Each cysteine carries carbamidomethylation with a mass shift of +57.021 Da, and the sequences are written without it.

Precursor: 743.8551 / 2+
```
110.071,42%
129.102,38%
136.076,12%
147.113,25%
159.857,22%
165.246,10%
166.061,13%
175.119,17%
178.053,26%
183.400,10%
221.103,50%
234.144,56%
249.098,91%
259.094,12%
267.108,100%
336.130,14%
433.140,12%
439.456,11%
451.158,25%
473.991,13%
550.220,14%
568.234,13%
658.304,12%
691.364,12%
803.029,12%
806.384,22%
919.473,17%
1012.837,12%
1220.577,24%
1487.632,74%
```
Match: EHSDVIDSQELSK - 99%
Modifications: none
Chemical formula: C61H99N17O26
Monoisotopic mass: 1485.6947 Da
Matched intensity: 58%
Peptide ends: one end was not made by the enzyme
Marked peaks: y(1) = 147.11, y(2) = 234.14, y(6) = 691.36, y(7) = 806.38, y(8) = 919.47, b(2) = 267.11, b(5) = 568.23, y(1)-H2O = 129.10, b(2)-H2O = 249.10, b(3)-H2O = 336.13, b(4)-H2O = 451.16, b(5)-H2O = 550.22, imm(H) = 110.07

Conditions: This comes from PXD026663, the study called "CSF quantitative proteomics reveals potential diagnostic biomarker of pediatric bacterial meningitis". Derived from Homo sapiens. The sample: material: cerebrospinal fluid. Proteins were cut into peptides with trypsin. Tandem mass spectra were obtained on Q Exactive. Multiply charged fragments may be listed at their singly charged m/z, since the data were charge-deconvoluted.